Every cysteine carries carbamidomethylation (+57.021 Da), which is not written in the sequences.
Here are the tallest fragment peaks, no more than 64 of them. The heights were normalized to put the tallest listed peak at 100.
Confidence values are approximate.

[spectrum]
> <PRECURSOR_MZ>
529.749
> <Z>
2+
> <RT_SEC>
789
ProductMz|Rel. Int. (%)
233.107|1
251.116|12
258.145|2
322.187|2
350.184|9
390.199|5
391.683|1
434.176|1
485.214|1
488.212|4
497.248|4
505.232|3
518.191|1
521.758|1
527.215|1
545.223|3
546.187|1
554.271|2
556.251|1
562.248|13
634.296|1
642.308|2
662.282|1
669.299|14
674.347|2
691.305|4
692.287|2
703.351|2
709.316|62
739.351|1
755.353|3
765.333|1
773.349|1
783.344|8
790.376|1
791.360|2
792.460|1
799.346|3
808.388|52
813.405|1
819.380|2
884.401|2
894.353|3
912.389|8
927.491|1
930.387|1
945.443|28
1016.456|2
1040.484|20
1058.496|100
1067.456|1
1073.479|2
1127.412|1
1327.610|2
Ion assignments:
mz,ion
390.199,y3 +NEK
505.232,y4 +D
562.248,y5 +G
709.316,y6 +F
808.388,y7 +V
945.443,y8 +H
251.116,b2 +(ac)-AH
350.184,b3 +V
497.248,b4 +F
554.271,b5 +G
669.299,b6 +D
783.344,b7 +N
912.389,b8 +E
258.145,y2-H2O
545.223,y5-NH3
691.305,y6-H2O
692.287,y6-NH3
790.376,y7-H2O
791.360,y7-NH3
233.107,b2-H2O
765.333,b7-H2O
322.187,a3
755.353,a7
1058.496,precursor
Best match: (ac)-AHVFGDNEK
Assignment confidence: confident, 99%
Intensity explained: 83%
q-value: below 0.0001
Measured neutral mass: 1057.483 Da
Stretches of unproven order: none

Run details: The sample was obtained from Phytophthora nicotianae. Recorded for this sample: material: zoospore flagella membrane fraction; time: zoospore stage; medium: V8 liquid medium, then 2% water agar for 7 days, zoospores released in water; extract: membrane-enriched (Mem-PER), SDS-PAGE gel band in-gel tryptic digest. Proteolysis: trypsin. Mass spectrometer used: timsTOF Pro.